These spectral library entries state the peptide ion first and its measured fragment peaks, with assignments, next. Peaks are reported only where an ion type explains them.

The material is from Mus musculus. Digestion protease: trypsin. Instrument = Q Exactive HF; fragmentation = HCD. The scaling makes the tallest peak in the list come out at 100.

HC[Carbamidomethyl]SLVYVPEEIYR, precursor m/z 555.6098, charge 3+
110.072 : 71 [imm(H)]
136.076 : 100 [imm(Y)]
175.119 : 51 [y1]
298.097 : 17 [b2]
356.146 : 19 [internal PEE]
580.309 : 22 [y4]
597.283 : 30 [b5]
709.350 : 15 [y5]
760.345 : 14 [b6]
806.406 : 64 [y6]
Confidence: very strong

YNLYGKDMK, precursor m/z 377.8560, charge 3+
129.103 : 33 [y1-H2O]
130.087 : 16 [y1-NH3]
136.076 : 100 [imm(Y)]
147.113 : 16 [y1]
186.124 : 6 [internal GK]
200.140 : 19 [internal NL-CO]
228.134 : 4 [internal NL]
260.143 : 2 [y2-H2O]
278.114 : 4 [b2]
278.153 : 15 [y2]
301.151 : 7 [internal GKD]
393.181 : 6 [y3]
432.192 : 3 [internal GKDM]
464.215 : 9 [internal YGKD]
578.298 : 9 [y5]
741.361 : 10 [y6]
Confidence: very strong